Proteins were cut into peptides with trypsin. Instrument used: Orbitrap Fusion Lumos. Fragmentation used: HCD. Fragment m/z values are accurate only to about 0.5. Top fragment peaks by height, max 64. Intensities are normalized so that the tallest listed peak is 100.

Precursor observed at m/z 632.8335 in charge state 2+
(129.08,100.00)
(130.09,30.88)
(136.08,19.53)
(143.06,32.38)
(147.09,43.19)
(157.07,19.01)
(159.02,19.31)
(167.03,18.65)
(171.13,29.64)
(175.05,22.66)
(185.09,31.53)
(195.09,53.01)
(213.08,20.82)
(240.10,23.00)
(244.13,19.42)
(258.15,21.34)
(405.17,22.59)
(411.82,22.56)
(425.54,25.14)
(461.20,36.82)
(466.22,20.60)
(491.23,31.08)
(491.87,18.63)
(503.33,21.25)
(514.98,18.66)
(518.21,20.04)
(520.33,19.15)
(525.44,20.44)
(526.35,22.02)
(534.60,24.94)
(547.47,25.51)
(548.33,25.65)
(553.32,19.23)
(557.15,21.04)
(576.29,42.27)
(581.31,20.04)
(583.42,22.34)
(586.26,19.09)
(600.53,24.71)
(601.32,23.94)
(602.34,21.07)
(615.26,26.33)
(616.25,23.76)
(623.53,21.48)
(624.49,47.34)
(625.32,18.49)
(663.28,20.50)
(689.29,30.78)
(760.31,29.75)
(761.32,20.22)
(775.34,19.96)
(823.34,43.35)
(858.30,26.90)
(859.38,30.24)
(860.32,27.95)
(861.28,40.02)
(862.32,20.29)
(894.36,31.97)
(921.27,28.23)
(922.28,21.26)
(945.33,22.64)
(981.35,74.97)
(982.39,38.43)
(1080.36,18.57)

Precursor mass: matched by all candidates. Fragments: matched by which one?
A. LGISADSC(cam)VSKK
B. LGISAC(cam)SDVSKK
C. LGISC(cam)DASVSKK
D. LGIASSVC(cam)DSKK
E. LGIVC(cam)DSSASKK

The answer is B. Matching the b and y ions to the spectrum gives 11 for A, 13 for B, 9 for C, 8 for D and 7 for E.

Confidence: 99%
Assignments: {"y1-H2O": 129.08, "a2": 143.06, "y1": 147.09, "b2": 171.13, "y2-NH3": 258.15, "y4": 461.20, "y9 2+": 491.23, "y5": 576.29, "y6": 663.28, "b7": 689.29, "y7": 823.34, "y8": 894.36, "y9": 981.35, "y9 isotope": 982.39}